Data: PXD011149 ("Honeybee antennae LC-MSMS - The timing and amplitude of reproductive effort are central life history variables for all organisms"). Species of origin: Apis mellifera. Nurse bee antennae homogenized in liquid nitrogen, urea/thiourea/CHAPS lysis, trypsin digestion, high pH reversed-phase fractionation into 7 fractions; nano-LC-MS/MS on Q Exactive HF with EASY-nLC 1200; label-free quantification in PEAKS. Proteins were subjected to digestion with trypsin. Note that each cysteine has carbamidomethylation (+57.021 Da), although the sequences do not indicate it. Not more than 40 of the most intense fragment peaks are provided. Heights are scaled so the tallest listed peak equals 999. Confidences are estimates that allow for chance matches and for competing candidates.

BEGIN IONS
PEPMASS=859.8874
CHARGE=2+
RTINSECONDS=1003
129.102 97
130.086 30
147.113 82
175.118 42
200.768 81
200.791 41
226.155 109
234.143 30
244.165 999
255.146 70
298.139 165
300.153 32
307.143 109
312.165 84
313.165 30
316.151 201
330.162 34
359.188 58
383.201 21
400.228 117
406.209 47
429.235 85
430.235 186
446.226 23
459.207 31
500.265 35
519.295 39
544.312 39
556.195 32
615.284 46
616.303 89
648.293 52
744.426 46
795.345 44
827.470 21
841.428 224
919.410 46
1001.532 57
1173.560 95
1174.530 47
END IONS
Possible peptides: {"ETSNNPDNNDVLVCK": "fairly confident, 90%"}
Formula: C68H111N21O29S; Cleavages seen: 5 of 14; Observed mass: 1717.760 Da; Order taken from the database: E1-N5, P6-V11
Peak assignments: y1+ +K 147.113; y2+ +C 307.143; y3+ +V 406.209; y4+ +L 519.295; y10+ 1173.560; y1-H2O+ 129.102; y1-NH3+ 130.086